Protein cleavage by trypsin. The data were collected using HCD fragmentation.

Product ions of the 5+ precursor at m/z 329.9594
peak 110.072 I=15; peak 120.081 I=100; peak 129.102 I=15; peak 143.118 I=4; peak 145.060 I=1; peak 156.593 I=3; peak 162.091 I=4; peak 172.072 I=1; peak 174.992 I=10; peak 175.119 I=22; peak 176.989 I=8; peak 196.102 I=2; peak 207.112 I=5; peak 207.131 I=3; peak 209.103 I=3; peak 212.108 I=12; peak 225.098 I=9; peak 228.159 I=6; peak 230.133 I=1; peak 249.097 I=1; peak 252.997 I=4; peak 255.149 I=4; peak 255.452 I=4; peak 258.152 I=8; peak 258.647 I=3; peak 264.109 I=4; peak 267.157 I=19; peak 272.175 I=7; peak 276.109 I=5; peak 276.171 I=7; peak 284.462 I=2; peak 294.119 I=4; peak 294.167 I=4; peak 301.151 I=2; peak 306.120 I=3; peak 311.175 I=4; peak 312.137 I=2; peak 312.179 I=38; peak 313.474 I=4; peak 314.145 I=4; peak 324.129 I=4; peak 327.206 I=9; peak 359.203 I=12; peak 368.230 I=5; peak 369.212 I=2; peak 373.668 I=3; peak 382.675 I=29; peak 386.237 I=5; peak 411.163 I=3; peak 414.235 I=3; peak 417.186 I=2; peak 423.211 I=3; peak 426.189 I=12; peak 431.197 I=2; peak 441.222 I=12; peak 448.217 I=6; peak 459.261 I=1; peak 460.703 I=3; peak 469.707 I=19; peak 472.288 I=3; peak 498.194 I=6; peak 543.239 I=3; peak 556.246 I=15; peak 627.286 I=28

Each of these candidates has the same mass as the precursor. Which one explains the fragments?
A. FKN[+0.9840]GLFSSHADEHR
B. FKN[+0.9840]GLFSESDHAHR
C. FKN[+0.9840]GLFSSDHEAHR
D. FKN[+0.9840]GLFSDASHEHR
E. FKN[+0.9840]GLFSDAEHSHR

A fits best. b and y ions matched to peaks: 17 for A, 11 for B, 13 for C, 12 for D and 11 for E.

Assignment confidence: 99%
Fragment annotation:
  175.12 y1
  312.18 y2
  156.59 y2^2
  441.22 y3
  556.25 y4
  627.29 y5
  314.15 y5^2
  382.68 y6^2
  255.45 y6^3
  426.19 y7^2
  284.46 y7^3
  469.71 y8^2
  313.47 y8^3
  543.24 y9^2
  276.17 b2
  196.10 b3^2
  448.22 b4
  294.17 y2-H2O
  423.21 y3-H2O
  212.11 y3-H2O^2
  373.67 y6-H2O^2
  417.19 y7-H2O^2
  460.70 y8-H2O^2
  431.20 b4-NH3
  209.10 int. HA
  225.10 int. SH
  301.15 int. KN[+0.9840]G
  324.13 int. HAD
  411.16 int. SHAD
  414.24 int. KN[+0.9840]GL
  110.07 imm(H)
  120.08 imm(F)